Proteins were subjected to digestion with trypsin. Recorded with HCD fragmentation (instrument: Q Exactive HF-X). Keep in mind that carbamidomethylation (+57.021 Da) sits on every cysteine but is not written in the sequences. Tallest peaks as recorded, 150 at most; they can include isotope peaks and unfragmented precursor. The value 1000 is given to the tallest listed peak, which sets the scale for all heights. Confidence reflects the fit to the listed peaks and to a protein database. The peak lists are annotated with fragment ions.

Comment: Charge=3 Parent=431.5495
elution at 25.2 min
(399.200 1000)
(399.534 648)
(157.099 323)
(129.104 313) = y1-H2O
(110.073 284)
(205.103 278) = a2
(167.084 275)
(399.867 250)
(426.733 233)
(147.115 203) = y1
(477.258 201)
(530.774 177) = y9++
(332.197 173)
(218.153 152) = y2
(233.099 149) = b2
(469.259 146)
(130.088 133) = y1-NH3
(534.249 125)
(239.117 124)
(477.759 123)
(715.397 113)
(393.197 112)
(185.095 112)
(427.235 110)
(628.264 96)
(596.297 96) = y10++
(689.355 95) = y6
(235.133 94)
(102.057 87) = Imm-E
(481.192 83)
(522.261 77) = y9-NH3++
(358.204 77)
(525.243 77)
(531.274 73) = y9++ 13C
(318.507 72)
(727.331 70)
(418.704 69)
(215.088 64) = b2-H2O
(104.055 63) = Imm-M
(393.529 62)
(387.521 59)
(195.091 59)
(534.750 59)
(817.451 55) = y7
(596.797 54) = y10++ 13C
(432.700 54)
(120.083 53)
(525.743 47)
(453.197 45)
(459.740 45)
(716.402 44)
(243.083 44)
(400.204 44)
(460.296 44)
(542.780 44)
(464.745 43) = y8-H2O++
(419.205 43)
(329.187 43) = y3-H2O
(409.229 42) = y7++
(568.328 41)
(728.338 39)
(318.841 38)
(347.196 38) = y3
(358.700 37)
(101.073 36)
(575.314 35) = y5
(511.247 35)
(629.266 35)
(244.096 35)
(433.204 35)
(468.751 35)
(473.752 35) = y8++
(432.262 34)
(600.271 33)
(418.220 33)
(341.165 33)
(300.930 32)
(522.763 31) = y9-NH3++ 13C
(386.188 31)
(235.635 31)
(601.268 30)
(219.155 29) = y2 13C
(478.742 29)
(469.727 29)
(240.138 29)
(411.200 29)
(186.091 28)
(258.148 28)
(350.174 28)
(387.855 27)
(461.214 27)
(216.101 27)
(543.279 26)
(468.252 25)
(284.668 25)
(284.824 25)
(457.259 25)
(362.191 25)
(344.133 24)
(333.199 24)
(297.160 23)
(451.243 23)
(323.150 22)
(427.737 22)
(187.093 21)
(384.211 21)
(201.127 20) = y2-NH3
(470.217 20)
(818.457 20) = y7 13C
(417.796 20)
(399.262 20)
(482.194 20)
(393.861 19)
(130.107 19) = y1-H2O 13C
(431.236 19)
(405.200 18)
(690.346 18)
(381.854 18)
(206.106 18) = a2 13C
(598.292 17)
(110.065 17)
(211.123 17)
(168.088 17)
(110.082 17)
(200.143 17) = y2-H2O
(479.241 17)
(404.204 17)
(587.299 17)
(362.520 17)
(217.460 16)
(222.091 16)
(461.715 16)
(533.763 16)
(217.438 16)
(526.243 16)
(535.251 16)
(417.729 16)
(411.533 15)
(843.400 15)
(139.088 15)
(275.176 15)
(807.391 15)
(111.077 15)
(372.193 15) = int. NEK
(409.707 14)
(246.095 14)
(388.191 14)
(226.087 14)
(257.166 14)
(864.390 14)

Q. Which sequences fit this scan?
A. TMNEKNDLEAK - firm

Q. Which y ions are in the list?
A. y1, y2, y3, y5, y6, y7, y8, y9 and y10.

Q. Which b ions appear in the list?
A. b2.